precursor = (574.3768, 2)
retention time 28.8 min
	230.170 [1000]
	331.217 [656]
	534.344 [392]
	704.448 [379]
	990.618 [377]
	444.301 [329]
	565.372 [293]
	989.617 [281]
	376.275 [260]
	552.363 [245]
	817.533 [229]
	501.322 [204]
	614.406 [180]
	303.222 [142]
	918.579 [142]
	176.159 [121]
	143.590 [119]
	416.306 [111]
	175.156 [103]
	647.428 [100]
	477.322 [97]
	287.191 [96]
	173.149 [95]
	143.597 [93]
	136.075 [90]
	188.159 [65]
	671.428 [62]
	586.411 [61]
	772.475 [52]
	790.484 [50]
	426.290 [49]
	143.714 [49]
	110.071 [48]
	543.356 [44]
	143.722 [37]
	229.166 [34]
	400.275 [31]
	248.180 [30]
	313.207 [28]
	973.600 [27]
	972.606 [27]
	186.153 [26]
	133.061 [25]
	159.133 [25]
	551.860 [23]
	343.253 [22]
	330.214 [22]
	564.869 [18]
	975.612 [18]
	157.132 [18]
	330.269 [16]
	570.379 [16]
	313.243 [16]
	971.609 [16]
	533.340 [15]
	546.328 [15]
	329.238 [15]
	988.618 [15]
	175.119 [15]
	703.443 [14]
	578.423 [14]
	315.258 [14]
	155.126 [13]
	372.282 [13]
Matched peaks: 376.275 is y1+, 477.322 is y2+, 534.344 is y3+, 647.428 is y4+, 704.448 is y5+, 817.533 is y6+, 331.217 is b1+, 444.301 is b2+, 501.322 is b3+, 614.406 is b4+, 671.428 is b5+, 772.475 is b6+, 426.290 is b2-H2O+, 303.222 is a1+, 416.306 is a2+, 586.411 is a4+, 565.372 is prec-H2O++, 230.170 is tag ion
Sequences that fit:
1) (+229.16)-TIGLGTK(+229.16) (0.99)
Modified residues: a TMT 6/10/11-plex tag on the N-terminus and a TMT 6/10/11-plex tag on K7 | Chemical formula: C46[13C]8H96N10[15N]2O14 | Theoretical neutral mass: 1146.7378 Da | Intensity explained: 64% | Backbone bonds with an ion: 6 of 6 | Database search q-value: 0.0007 | Species: Oceanidesulfovibrio marinus | Measured neutral mass: 1146.739 Da

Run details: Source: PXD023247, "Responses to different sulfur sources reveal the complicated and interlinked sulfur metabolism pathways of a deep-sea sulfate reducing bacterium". Sample species: Oceanidesulfovibrio marinus. The sample: run type: fraction series; strain: CS1; material: cells. Digestion: trypsin. Precursors were fragmented using HCD; instrument: Q Exactive Plus.